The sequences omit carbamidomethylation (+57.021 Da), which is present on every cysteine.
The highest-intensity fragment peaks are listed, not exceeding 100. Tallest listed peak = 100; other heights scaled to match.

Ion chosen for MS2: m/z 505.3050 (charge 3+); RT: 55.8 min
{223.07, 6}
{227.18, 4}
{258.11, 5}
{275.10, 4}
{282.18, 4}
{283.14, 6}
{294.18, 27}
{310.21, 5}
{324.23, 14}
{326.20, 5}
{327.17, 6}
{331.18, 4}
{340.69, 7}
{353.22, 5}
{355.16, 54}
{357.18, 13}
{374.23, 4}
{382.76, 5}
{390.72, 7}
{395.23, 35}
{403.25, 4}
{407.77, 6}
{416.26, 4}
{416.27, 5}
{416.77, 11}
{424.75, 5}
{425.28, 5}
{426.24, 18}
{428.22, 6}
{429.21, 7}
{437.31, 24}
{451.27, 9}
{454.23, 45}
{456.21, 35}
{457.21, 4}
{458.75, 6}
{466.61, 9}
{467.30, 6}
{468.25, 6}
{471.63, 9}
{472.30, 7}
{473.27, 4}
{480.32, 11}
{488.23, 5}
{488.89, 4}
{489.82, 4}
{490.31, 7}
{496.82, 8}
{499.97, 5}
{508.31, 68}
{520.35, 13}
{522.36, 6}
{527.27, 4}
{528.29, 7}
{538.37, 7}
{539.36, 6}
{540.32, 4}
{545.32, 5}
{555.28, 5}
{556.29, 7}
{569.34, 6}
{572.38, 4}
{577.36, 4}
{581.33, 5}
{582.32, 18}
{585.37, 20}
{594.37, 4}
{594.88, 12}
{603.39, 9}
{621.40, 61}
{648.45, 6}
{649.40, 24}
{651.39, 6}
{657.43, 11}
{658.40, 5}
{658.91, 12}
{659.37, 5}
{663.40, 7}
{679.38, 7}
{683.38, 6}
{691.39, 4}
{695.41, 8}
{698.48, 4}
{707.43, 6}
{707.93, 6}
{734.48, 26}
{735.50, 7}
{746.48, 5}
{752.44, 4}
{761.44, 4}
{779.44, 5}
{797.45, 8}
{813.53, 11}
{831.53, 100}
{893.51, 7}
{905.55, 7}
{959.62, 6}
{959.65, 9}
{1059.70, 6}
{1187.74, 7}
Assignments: y2 +FK at 294.18; y3 +T at 395.23; y4 +L at 508.31; y5 +L at 621.40; y6 +L at 734.48; y7 +P at 831.53; y7^2 at 416.27; y8 +K at 959.62; y8^2 at 480.32; y10 +EV at 1187.74; y10^2 at 594.37; y11^2 +Q at 658.40; y12^3 +P at 471.63; b3 +TPQ at 327.17; b4 +E at 456.21; b5 +V at 555.28; b6 +K at 683.38; b7^2 +P at 390.72; b8 +L at 893.51; y4-18 at 490.31; y5-18 at 603.39; y7-18 at 813.53; y10-18^2 at 585.37; y11-18^2 at 649.40; a4 at 428.22; QE internal at 258.11; PLL internal at 324.23; PQE internal at 355.16; QEV internal at 357.18; PLLL internal at 437.31; PQEV internal at 454.23; PQEVK internal at 582.32; PQEVKP internal at 679.38
Assignment: TPQEVKPLLLTFK (confidence 99%)
Precursor mass error: +1.1 ppm | Bonds covered: 11 of 12 | Precursor neutral mass: 1512.893 Da

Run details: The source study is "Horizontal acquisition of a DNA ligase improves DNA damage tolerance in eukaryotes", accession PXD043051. Origin (species): Adineta vaga. Conditions of this sample: material: whole animal soluble protein extract. The protein sample was treated with trypsin for digestion. Instrument used: timsTOF Pro.